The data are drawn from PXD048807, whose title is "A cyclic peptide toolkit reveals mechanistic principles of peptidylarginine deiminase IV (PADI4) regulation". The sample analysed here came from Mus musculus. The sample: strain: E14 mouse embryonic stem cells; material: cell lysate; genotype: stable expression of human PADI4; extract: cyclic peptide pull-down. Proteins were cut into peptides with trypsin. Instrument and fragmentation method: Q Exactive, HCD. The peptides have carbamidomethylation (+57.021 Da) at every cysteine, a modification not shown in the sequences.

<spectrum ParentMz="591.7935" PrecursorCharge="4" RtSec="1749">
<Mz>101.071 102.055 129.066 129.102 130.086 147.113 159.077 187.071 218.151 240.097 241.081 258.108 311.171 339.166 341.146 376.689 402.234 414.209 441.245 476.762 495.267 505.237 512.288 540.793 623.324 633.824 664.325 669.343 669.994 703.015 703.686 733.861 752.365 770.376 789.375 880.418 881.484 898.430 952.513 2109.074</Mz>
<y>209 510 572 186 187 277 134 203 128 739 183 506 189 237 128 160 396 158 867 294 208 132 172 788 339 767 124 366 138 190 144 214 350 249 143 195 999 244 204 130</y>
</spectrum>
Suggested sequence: EQVRQEQEAGEGAAPPREPSAK, probability 0.99
Molecular formula: C97H158N32O37 | Mass error: -0.7 ppm | Bonds covered: 13 of 21 | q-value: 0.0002 | From protein: F-box only protein 31 (Fbxo31, Q3TQF0) | Observed mass: 2363.145 Da | Order not shown by the fragments: E1-Q2, R4-E6, G10-E11, P15-E18, P19-S20
Fragment matches: 101.071 immonium Q, 102.055 a(1), 129.066 internal-AG, 129.102 y(1)-H2O, 130.086 y(1)-NH3, 147.113 y(1), 159.077 internal-SA, 187.071 internal-GE, 218.151 y(2), 240.097 b(2)-H2O, 241.081 b(2)-NH3, 258.108 b(2), 339.166 b(3)-H2O, 376.689 b(6)-H2O^2+, 402.234 y(4), 414.209 internal-RQE, 441.245 y(8)^2+, 476.762 y(9)^2+, 495.267 b(4)-H2O, 505.237 b(8)-H2O^2+, 512.288 y(10)^2+, 540.793 y(11)^2+, 623.324 b(5)-H2O, 633.824 y(13)^2+, 669.343 y(14)^2+, 669.994 y(19)^3+, 703.015 y(20)^3+, 733.861 y(15)^2+, 752.365 b(6)-H2O, 770.376 b(6), 789.375 y(16)-NH3^2+, 880.418 b(7)-H2O, 881.484 y(8), 898.430 b(7), 952.513 y(9)